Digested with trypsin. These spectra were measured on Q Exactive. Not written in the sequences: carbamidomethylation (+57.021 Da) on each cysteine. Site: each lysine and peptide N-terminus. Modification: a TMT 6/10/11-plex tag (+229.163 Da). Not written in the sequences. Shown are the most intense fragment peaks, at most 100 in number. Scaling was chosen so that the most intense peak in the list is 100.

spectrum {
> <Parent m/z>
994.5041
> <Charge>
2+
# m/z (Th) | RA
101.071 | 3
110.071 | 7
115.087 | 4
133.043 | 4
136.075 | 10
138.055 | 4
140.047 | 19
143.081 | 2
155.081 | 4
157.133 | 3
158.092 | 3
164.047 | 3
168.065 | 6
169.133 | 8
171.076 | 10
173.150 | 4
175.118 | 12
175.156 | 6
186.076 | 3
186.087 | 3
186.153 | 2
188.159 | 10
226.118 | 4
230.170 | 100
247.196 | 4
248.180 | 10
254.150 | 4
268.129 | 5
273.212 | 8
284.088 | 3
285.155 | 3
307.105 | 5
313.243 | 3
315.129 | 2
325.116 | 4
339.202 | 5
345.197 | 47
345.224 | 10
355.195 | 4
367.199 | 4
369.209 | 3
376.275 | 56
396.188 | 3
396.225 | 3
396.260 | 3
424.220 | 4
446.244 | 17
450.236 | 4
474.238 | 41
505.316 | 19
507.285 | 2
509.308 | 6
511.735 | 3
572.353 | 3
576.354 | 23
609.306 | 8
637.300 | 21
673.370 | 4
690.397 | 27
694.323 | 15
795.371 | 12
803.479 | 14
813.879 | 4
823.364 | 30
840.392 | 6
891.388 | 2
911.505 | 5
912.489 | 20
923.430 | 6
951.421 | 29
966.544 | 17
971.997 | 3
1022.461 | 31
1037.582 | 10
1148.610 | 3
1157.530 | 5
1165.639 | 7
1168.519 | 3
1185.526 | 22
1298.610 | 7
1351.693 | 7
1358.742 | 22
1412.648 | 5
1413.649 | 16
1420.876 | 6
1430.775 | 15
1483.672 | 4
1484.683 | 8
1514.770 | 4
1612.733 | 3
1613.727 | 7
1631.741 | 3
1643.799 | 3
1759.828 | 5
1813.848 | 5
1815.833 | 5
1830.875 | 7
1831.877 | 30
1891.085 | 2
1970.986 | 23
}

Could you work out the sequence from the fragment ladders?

The precursor at m/z 994.5041 with charge 2+ has a neutral mass of 1986.994 Da.

Take water plus a proton (19.018) as the start and read the y series from the C-terminus:
y1 376.275: +357.257 = K(+229.16)
y2 505.316: +129.041 = E
y3 576.354: +71.038 = A
y4 690.397: +114.043 = N
y5 803.479: +113.082 = L/I
y6 966.544: +163.065 = Y
y7 1037.582: +71.038 = A
y8 1165.639: +128.057 = Q
y10 1351.693: +186.054 = a gap (could be A + D, or E + G, in either order)
y11 1514.770: +163.077 = Y
y12 1643.799: +129.029 = E
What is left from the last y ion to MH+: 344.20 = D with the terminal +229.16

Take a proton (1.007) as the start and read the b series from the N-terminus:
b1 345.197: +344.190 = D with the terminal +229.16
b2 474.238: +129.041 = E
b3 637.300: +163.062 = Y
b4 694.323: +57.023 = G
b5 823.364: +129.041 = E
b6 951.421: +128.057 = Q
b7 1022.461: +71.040 = A
b8 1185.526: +163.065 = Y
b9 1298.610: +113.084 = L/I
b10 1412.648: +114.038 = N
b12 1612.733: +200.085 = a gap (could be A + E, in either order)
Delta (MH+ - H2O - last b): 357.26 = K(+229.16)

Match = DEYGEQAYLNAEK, mass (calc.) = 1986.994 Da. Note that the steps do not separate L from I.

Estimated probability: 99%
Annotated peaks: 101.071 imm(Q); 136.075 imm(Y); 158.092 internal-NA-28; 186.087 internal-NA; 230.170 intact tag; 315.129 internal-GEQ; 345.197 b1; 376.275 y1; 446.244 a2; 474.238 b2; 505.316 y2; 576.354 y3; 609.306 a3; 637.300 b3; 673.370 y4-17; 690.397 y4; 694.323 b4; 795.371 a5; 803.479 y5; 823.364 b5; 923.430 a6; 951.421 b6; 966.544 y6; 1022.461 b7; 1037.582 y7; 1148.610 y8-17; 1157.530 a8; 1165.639 y8; 1185.526 b8; 1298.610 b9; 1351.693 y10; 1412.648 b10; 1514.770 y11; 1612.733 b12; 1643.799 y12